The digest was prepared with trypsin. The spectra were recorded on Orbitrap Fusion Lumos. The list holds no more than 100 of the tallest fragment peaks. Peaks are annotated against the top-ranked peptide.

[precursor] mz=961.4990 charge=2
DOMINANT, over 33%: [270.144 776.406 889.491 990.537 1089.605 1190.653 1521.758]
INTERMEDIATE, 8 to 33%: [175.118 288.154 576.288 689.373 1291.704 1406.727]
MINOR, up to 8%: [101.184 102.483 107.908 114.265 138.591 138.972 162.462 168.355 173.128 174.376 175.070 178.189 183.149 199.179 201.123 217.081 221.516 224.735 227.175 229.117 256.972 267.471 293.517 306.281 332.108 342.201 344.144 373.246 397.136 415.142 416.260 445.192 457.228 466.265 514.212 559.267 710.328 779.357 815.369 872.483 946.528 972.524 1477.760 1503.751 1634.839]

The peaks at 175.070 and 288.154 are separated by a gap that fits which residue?
The gap amounts to 113.084; the matching residue is leucine or isoleucine (L/I) at residue mass 113.084.

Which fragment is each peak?
175.118  y1
416.260  y3
576.288  y4
689.373  y5
776.406  y6
889.491  y7
990.537  y8
1089.605  y9
1190.653  y10
1291.704  y11
1406.727  y12
1521.758  y13
1634.839  y14
175.070  b2
288.154  b3
559.267  y4-NH3
972.524  y8-H2O
1503.751  y13-H2O
270.144  b3-H2O
815.369  b8-H2O
173.128  int(SL-CO)
199.179  int(LL-CO)
201.123  int(SL)
217.081  int(DT)
227.175  int(LL)
229.117  int(LD)
332.108  int(DDT)
342.201  int(LLD)
344.144  int(LDD)
445.192  int(LDDT)
457.228  int(LLDD)

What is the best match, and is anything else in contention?
SSLLDDTTVTLSLC[+57.0215]QLR
Chance of being right: 99%

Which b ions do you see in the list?
b2 and b3.

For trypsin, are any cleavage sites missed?
No site was missed.

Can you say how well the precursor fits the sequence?
The mass error is +0.4 ppm, as the calculated m/z is 961.4986.